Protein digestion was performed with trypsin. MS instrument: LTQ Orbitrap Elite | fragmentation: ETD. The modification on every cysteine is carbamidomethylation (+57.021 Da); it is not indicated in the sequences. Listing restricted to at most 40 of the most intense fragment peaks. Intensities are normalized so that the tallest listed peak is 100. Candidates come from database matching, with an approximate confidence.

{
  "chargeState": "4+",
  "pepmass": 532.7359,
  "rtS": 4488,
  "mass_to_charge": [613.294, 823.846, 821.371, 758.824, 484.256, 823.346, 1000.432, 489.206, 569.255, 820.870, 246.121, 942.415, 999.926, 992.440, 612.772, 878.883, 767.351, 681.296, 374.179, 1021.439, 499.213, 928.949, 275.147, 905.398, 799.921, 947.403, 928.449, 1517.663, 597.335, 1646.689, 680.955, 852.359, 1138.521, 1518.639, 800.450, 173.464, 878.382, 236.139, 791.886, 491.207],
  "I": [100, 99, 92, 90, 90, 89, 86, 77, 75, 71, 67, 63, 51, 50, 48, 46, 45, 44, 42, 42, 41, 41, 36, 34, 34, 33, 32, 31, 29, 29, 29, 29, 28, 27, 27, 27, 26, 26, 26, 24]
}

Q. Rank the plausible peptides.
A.
1) AFFTEEYSREHPEDQDK (confidence 0.99)

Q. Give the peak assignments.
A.
mz,ion
246.121,z2
374.179,z3
489.206,z4
852.359,z7
491.207,z8++
569.255,z9++
612.772,z10++
758.824,z12++
823.346,z13++
947.403,z15++
680.955,z16+++
236.139,c2
484.256,c4
613.294,c5
905.398,c7
992.440,c8
820.870,c13++
878.382,c14++
942.415,c15++
999.926,c16++
1646.689,z13+H
681.296,z16+++ iso1
821.371,c13++ iso1
823.846,z13++ iso1
878.883,c14++ iso1
1000.432,c16++ iso1

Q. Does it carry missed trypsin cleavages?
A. Number missed: 1, directly after R9.

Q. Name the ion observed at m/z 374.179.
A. The signal at m/z 374.179 is annotated z3: the last 3 residues (QDK), charge 1+.

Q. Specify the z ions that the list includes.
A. z2, z3, z4, z7, z8, z9, z10, z12, z13, z15 and z16.